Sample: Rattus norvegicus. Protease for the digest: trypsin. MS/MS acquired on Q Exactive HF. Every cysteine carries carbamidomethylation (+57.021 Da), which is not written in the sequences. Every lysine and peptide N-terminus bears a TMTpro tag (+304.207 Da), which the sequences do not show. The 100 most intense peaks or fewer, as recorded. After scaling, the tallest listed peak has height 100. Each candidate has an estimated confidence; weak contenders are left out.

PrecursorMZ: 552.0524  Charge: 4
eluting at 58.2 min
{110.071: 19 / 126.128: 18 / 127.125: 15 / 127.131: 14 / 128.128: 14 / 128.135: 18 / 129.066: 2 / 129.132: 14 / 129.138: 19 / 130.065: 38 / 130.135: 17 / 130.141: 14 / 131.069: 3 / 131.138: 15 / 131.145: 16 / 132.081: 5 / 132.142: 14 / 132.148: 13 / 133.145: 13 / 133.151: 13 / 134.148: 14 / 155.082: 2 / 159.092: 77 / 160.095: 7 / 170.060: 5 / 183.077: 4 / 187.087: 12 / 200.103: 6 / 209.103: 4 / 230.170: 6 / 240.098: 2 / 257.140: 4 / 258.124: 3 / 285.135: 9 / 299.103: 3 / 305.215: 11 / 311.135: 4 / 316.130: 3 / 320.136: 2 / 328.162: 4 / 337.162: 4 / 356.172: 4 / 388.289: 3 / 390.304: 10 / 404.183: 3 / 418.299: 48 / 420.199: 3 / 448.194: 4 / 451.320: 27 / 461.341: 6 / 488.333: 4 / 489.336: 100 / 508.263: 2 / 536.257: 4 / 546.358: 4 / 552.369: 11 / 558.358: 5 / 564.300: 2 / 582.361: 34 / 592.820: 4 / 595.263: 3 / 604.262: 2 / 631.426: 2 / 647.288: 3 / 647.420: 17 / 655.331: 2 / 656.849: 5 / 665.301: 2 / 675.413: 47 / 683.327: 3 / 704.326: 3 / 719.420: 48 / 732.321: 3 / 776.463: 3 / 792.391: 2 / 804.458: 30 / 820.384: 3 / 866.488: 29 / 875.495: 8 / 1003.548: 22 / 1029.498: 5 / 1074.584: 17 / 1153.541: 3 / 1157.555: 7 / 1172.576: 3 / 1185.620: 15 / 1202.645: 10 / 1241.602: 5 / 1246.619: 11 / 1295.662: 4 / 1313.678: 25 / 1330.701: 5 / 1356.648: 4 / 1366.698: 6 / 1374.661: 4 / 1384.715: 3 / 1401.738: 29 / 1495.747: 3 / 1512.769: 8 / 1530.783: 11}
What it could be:
  LAWEAQQAHFHMK, very high, 99%
Mods: only the fixed ones
Calculated mass: 2204.1810 Da
Share of listed intensity explained: 81%
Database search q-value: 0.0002
Measured neutral mass: 2204.180 Da
Order not shown by the fragments: none
What each peak is: 110.071 = imm. H; 126.128 = tag reporter; 127.125 = tag reporter; 127.131 = tag reporter; 128.128 = tag reporter; 128.135 = tag reporter; 129.132 = tag reporter; 129.138 = tag reporter; 130.135 = tag reporter; 130.141 = tag reporter; 131.138 = tag reporter; 131.145 = tag reporter; 132.142 = tag reporter; 132.148 = tag reporter; 133.145 = tag reporter; 133.151 = tag reporter; 134.148 = tag reporter; 159.092 = imm. W; 160.095 = imm. W 13C; 200.103 = AQ internal; 209.103 = AH internal; 257.140 = HF-CO internal; 258.124 = AW internal; 285.135 = HF internal; 305.215 = intact tag; 316.130 = WE internal; 328.162 = AQQ internal; 337.162 = QAH internal; 356.172 = AHF internal; 390.304 = a1; 418.299 = b1; 451.320 = y1; 461.341 = a2; 489.336 = b2; 582.361 = y2; 647.420 = a3; 675.413 = b3; 719.420 = y3; 776.463 = a4; 804.458 = b4; 866.488 = y4; 875.495 = b5; 1003.548 = b6; 1074.584 = y6; 1185.620 = b8-NH3; 1202.645 = b8; 1313.678 = y8-NH3; 1330.701 = y8; 1384.715 = y9-NH3; 1401.738 = y9; 1512.769 = y10-H2O; 1530.783 = y10